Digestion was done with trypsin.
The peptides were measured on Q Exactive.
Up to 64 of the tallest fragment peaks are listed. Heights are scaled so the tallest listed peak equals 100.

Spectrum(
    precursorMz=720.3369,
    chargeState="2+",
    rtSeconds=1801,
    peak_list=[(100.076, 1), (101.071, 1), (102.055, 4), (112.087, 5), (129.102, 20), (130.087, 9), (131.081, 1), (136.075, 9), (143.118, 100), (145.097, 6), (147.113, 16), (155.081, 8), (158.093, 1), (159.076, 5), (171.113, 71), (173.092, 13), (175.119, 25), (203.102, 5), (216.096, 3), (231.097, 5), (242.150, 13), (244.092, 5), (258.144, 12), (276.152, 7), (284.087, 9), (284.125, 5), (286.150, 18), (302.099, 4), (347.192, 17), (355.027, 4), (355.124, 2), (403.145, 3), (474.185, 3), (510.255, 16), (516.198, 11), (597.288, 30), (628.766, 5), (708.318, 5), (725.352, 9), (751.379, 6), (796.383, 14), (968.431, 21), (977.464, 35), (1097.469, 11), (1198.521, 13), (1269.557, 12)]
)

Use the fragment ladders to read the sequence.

In neutral form, the 2+ precursor at m/z 720.3369 has a mass of 1438.659 Da.

From the C-terminus, the y series, with water plus one proton (19.018) as its origin:
y1 147.113: +128.095 = K
y2 276.152: +129.039 = E
y3 347.192: +71.040 = A
y4 510.255: +163.063 = Y
y5 597.288: +87.033 = S
y6 725.352: +128.064 = Q
y7 796.383: +71.031 = A
y8 968.431: +172.048 = D(+57.02)
y9 1097.469: +129.038 = E
y10 1198.521: +101.052 = T
y11 1269.557: +71.036 = A
From the last y ion up to MH+: 170.11 = tentatively A + V, or G + L/I, order unknown

b series, N-terminal residue first, counted from a proton (1.007):
b2 171.113: +170.106 = tentatively A + V, or G + L/I, order unknown
b3 242.150: +71.037 = A

Partial sequence: <170.106>ATED(cam)AQSYAEK.

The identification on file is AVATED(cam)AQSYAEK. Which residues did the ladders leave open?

The gap of 170.106 is AV, calculated 170.106.
Its calculated mass is 1438.658 Da, and the precursor gives 1438.659.

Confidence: 0.90
Annotated peaks: {"147.113": "y1", "276.152": "y2", "347.192": "y3", "510.255": "y4", "597.288": "y5", "725.352": "y6", "796.383": "y7", "968.431": "y8", "1097.469": "y9", "1198.521": "y10", "1269.557": "y11", "171.113": "b2", "242.150": "b3", "129.102": "y1-H2O", "130.087": "y1-NH3", "258.144": "y2-H2O", "708.318": "y6-NH3", "143.118": "a2", "145.097": "int. AT-CO", "155.081": "int. AT-H2O", "173.092": "int. AT", "203.102": "int. TE-CO", "216.096": "int. QS", "231.097": "int. TE", "244.092": "int. D(cam)A", "284.087": "int. ED(cam)-H2O", "302.099": "int. ED(cam)", "403.145": "int. TED(cam)", "474.185": "int. ATED(cam)", "101.071": "imm. Q", "102.055": "imm. E", "136.075": "imm. Y"}